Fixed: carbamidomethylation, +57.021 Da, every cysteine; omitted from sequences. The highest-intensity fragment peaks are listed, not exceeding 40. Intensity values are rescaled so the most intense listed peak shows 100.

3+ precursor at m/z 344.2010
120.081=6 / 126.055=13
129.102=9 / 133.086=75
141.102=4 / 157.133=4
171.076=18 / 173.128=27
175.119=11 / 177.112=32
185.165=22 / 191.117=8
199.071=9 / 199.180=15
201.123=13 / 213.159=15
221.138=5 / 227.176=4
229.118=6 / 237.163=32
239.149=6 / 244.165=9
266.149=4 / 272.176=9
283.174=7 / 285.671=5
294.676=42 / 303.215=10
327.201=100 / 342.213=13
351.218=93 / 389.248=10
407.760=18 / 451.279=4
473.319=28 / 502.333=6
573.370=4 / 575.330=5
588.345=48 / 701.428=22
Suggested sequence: ESILDGLKR 0.50 / ESLIDGIKR 0.50
These differ only by I and L, which have the same mass.
Neutral mass: 1029.581 Da
Peak annotations (top candidate): 351.218 is y6++ | 588.345 is y5 | 294.676 is y5++ | 237.163 is y4++ | 473.319 is y4 | 173.128 is internal-SI-CO | 701.428 is y6 | 407.760 is y7++ | 199.180 is internal-IL-CO | 201.123 is internal-SI | 342.213 is y6-H2O++ | 175.119 is y1 | 303.215 is y2 | 272.176 is y7+++ | 199.071 is b2-H2O | 229.118 is internal-LD | 285.671 is y5-H2O++ | 227.176 is internal-IL | 451.279 is y8++

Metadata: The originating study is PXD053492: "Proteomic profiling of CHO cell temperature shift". Taxonomy: Cricetulus griseus. Sample details: strain: CHO-K1 (monoclonal antibody producing); material: cells; medium: SFM-II; treatment: temperature shift to 31 °C. Enzyme: trypsin. These are HCD spectra acquired on Orbitrap Eclipse.